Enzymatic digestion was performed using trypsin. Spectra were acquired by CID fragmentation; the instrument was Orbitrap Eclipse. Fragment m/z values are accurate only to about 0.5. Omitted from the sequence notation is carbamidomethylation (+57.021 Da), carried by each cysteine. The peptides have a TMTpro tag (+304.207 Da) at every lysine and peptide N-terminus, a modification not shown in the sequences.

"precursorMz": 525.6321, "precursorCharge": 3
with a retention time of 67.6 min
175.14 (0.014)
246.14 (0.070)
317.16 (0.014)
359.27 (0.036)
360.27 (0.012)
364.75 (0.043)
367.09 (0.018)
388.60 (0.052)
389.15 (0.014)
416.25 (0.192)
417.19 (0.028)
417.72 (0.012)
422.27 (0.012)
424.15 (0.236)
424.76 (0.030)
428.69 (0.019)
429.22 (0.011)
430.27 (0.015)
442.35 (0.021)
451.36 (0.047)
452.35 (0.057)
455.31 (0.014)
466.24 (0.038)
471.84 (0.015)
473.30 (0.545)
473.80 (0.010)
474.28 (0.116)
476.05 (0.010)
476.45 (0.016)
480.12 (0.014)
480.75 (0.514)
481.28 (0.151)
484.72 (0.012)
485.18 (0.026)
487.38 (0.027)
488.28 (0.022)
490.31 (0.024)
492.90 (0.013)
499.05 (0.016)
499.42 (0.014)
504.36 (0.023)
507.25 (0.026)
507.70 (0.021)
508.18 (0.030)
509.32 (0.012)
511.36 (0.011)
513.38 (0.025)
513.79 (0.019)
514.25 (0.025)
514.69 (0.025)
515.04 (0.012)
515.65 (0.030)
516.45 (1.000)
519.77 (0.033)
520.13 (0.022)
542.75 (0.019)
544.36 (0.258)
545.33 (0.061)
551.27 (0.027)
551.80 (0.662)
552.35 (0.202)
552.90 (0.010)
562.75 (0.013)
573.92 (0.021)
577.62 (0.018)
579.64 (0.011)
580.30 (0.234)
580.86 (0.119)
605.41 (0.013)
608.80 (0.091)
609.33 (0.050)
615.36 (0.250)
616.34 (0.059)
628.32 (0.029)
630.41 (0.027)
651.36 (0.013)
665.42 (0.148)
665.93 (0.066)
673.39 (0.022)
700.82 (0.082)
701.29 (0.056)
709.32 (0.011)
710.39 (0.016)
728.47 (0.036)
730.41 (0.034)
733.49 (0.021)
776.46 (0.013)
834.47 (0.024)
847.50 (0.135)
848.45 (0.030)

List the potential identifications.
#1 ADVEGAIAAGGLAR (0.99)

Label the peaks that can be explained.
516.45 b8(2+)
551.80 b9(2+)
473.30 y5
480.75 b7(2+)
544.36 y6
615.36 y7
580.30 b10(2+)
416.25 y4
665.42 b12(2+)
847.50 b6
608.80 b11(2+)
700.82 b13(2+)
246.14 y2
545.33 y6 isotope
616.34 y7 isotope
364.75 y8(2+)
728.47 y8
359.27 y3
848.45 b6 isotope
417.19 y4 isotope
360.27 y3 isotope

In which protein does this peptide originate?
Dihydrolipoamide acetyltransferase component of pyruvate dehydrogenase complex (KY5_4122, A0A291QBG0), residues 201 to 214.

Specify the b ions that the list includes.
b6, b7, b8, b9, b10, b11, b12 and b13.

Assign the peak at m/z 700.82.
Ion b13(2+) is the peak at m/z 700.82: the first 13 residues (ADVEGAIAAGGLA), charge 2+.

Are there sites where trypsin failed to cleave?
It has none.